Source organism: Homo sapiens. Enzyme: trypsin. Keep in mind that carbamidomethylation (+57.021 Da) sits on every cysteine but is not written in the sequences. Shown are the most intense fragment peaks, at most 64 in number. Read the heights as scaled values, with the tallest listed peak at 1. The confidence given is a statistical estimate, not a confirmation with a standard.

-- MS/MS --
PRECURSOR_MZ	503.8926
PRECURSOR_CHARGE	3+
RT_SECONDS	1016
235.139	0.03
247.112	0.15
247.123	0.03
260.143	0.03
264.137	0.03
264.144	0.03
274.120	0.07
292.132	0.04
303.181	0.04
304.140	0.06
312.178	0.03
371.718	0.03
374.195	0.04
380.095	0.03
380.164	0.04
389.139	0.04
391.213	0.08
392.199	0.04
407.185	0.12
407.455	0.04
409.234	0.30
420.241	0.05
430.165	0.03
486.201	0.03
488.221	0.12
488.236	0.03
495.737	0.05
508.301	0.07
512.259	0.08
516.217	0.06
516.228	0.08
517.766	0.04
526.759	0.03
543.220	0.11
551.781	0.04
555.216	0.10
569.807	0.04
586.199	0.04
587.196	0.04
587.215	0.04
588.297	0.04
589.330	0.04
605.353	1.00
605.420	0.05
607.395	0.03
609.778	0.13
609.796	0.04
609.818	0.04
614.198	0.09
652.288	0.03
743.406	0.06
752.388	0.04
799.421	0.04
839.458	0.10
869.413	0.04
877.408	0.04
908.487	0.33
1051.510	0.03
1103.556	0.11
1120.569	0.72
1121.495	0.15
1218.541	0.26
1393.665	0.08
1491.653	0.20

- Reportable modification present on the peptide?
  Yes: phosphorylation on S5.

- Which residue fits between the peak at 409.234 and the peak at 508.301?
  A difference of 99.067 is observed; it matches valine (V), residue mass 99.068.

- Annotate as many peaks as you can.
  312.178 = y(2) +HR, 409.234 = y(3) +P, 508.301 = y(4) +V, 605.353 = y(5) +P, 303.181 = y(5)²⁺, 371.718 = y(6)²⁺ +H, 839.458 = y(7) +P, 420.241 = y(7)²⁺, 1121.495 = y(9) +DS[Phospho], 1218.541 = y(10) +P, 609.778 = y(10)²⁺, 292.132 = b(2) +QY, 392.199 = y(3)-NH3, 908.487 = y(8)-H3PO4, 512.259 = y(9)-H3PO4²⁺, 1120.569 = y(10)-H3PO4, 274.120 = b(2)-H2O, 486.201 = b(4)-H2O, 264.137 = a(2), 614.198 = int(PDS[Phospho]PH)

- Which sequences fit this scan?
  1) QYPDS[Phospho]PHPVPHR | very high, 99%